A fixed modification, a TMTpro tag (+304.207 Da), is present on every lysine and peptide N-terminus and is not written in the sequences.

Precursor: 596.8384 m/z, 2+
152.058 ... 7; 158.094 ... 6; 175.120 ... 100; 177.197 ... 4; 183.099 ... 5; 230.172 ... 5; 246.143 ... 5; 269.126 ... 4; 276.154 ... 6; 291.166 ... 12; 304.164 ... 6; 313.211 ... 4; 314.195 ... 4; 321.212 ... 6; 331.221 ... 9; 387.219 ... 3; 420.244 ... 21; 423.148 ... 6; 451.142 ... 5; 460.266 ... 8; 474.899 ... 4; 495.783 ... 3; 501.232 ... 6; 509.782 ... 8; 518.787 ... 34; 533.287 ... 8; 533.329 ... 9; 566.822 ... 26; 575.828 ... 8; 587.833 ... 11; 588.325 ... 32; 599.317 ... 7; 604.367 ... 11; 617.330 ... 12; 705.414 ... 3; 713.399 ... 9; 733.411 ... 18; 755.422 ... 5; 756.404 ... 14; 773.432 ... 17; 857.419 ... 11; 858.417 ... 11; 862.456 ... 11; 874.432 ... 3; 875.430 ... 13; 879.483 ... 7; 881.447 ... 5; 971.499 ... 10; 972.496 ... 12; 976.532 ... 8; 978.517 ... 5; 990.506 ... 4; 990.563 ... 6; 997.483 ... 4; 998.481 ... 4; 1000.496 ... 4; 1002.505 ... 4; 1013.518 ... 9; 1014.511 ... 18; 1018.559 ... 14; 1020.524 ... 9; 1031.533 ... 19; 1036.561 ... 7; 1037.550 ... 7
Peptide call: DLAEERR
Confidence in the match: likely
Other candidates: DIAEERR (unlikely)
The I/L forms fit the peaks equally well.
Measured neutral mass: 1191.662 Da
Fragment assignments for the first candidate: 158.094 = y1-NH3, 175.120 = y1, 313.211 = y2-H2O, 314.195 = y2-NH3, 331.221 = y2, 387.219 = y6++, 420.244 = b1, 460.266 = y3, 509.782 = b6++, 533.329 = b2, 587.833 = parent-H2O++, 588.325 = parent-NH3++, 604.367 = b3, 705.414 = a4, 733.411 = b4, 755.422 = y6-H2O, 756.404 = y6-NH3, 773.432 = y6, 862.456 = b5, 990.563 = a6, 1018.559 = b6

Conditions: The specimen is from Mus musculus. Hippocampal tissue fractions run on short gels, in-gel trypsin digestion, TMT18-plex labelling, pooled, basic pH RP fractionation, nano C18 90 min gradient LC-MS/MS on Orbitrap Exploris 480, data-dependent HCD. Sample details: run type: fraction series; material: hippocampus; fraction: 14. Protease used: trypsin. Which instrument and fragmentation? Orbitrap Exploris 480 and HCD.